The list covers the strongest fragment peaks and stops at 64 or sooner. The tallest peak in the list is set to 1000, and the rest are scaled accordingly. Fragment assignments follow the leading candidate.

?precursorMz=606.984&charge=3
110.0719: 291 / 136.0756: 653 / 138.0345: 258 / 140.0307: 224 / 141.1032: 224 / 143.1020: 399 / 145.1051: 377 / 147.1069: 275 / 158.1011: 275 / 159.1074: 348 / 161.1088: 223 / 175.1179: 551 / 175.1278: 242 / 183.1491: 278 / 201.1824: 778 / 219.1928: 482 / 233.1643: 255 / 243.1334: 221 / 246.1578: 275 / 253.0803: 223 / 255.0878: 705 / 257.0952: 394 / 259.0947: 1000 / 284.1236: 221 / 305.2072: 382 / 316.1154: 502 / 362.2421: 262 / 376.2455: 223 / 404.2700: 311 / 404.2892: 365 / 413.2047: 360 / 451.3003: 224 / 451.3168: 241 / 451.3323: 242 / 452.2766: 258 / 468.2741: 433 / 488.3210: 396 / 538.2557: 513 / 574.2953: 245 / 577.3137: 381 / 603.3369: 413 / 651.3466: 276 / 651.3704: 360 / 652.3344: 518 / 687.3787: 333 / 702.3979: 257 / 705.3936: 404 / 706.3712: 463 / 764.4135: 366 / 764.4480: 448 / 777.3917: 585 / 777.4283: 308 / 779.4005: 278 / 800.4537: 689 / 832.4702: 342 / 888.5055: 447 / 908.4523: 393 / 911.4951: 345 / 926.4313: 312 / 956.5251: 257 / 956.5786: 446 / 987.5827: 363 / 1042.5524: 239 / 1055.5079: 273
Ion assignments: 175.1179 y1 | 538.2557 y4 | 651.3466 y5 | 911.4951 y7 | 1042.5524 y8 | 577.3137 b3 | 706.3712 b4 | 777.3917 b5 | 908.4523 b6 | 1055.5079 b7 | 136.0756 immonium Y
Proposed peptide: [iTRAQ8plex]-GTNEAMFIIEAYR
ID confidence: 0.90
Modifications: an iTRAQ 8-plex tag on the N-terminus; Calculated mass: 1817.9289 Da; Explained intensity: 20%; Bond coverage: 8 of 12; Source protein: DUF3700 domain-containing protein (Ahy_A10g051058, A0A445BBE0); Residues: 102-114; Species: Arachis hypogaea; Order taken from the database: G1-N3, E10-Y12

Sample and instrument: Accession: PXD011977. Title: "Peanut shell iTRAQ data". Taxon: Arachis hypogaea. The sample: run type: fraction series; material: shell; extract: high-pH reversed-phase peptide fraction; itraq channels: mixed treatment conditions. Peptides were generated by digestion with trypsin. The instrument used was TripleTOF 5600.